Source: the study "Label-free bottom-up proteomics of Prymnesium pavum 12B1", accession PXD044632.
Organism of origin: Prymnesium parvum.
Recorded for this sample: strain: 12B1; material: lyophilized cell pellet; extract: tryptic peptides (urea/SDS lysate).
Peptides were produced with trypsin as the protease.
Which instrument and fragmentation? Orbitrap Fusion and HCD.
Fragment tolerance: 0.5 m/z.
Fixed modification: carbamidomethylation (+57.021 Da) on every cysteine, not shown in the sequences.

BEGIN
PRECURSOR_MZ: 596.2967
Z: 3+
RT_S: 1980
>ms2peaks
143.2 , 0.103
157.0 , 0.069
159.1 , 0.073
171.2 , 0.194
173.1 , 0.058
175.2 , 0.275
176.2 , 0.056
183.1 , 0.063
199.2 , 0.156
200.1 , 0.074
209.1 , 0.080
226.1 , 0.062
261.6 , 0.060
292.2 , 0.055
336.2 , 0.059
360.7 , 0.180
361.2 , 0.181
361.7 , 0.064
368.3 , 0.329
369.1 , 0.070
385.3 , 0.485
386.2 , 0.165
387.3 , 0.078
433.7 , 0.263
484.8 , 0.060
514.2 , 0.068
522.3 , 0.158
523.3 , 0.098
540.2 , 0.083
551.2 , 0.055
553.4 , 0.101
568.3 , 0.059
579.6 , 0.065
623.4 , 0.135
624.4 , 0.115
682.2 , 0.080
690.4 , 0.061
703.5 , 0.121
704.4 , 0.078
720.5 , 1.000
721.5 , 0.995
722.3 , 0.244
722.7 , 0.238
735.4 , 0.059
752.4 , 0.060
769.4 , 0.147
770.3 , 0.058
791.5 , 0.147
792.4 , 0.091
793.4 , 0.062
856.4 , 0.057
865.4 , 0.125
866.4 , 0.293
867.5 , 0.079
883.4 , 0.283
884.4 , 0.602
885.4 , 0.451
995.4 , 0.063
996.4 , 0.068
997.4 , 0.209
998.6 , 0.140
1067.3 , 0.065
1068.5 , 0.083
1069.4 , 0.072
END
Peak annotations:
y1	175.2
y3	385.3
y4	522.3
y5	623.4
y6	720.5
y6^2	360.7
y7	791.5
y10^2	553.4
b2	143.2
b7	682.2
b8	769.4
b9	883.4
b10	996.4
y3-NH3	368.3
y6-NH3	703.5
b3-H2O	226.1
b9-H2O	865.4
b9-NH3	866.4
y3-NH3+i	369.1
y3+i	386.2
b8+i	770.3
y7+i	792.4
b9-NH3+i	867.5
Best match: AATDHADSNLAPTHPIR, confident, 99%
Chemical formula: C75H119N25O26
Calculated monoisotopic mass: 1785.8758 Da
Error: -4.2 ppm
Matched intensity: 44%
Bonds covered: 10 of 16
From protein: 14-3-3 domain-containing protein (AB1Y20_000121, A0AB34K6X7)
Location: 157-173
Protein's organism: Prymnesium parvum
Observed mass: 1785.868 Da
Residues the ladder does not order: T3-D7, P15-I16